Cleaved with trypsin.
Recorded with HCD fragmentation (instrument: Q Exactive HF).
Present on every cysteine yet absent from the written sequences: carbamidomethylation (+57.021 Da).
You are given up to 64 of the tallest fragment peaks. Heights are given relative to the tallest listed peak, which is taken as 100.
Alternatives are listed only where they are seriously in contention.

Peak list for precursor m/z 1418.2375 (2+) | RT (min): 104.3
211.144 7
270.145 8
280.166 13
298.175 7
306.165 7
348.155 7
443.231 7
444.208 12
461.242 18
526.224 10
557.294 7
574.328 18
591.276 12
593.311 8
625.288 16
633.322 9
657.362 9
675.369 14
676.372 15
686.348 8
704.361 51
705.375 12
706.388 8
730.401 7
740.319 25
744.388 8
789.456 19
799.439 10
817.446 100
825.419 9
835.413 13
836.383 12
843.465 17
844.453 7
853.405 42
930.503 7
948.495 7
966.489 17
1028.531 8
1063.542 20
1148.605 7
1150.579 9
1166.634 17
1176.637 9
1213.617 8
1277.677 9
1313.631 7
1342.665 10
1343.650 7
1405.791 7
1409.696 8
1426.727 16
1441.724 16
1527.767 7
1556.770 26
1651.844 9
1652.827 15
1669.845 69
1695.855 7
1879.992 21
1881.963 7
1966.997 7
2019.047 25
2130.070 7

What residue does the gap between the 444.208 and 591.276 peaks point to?
The gap comes to 147.068. The residue that fits is phenylalanine (F), residue mass 147.068.

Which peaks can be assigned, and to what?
{"y3 +SSL": 306.165, "y6 +TSV": 593.311, "y7 +L": 706.388, "y11": 1166.634, "y19": 2019.047, "b4": 444.208, "b5 +F": 591.276, "b6 +I": 704.361, "b7 +L": 817.446, "b9 +PN": 1028.531, "b11 +GQ": 1213.617, "b12 +E": 1342.665, "b13 +V": 1441.724, "b14 +D": 1556.770, "b15 +L": 1669.845, "b15++": 835.413, "b17 +PI": 1879.992, "b18 +S": 1966.997, "b19 +Y": 2130.070, "y11-H2O": 1148.605, "b6-H2O": 686.348, "b7-H2O": 799.439, "b15-H2O": 1651.844, "b15-NH3": 1652.827, "precursor-NH3++": 1409.696, "int. LP": 211.144, "int. PIS-H2O": 280.166, "int. PIS": 298.175, "int. AEF": 348.155, "int. AEFI": 461.242, "int. PNGQE": 526.224, "int. PNGQEV": 625.288, "int. PISYLT": 675.369}

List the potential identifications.
DKAEFILPNGQEVDLPISYLTSVSSL
ID confidence: firm
Alternative assignments: nothing close

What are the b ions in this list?
b4, b5, b6, b7, b9, b11, b12, b13, b14, b15, b17, b18 and b19.

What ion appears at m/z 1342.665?
The peak at m/z 1342.665 is b12: the first 12 residues (DKAEFILPNGQE), charge 1+.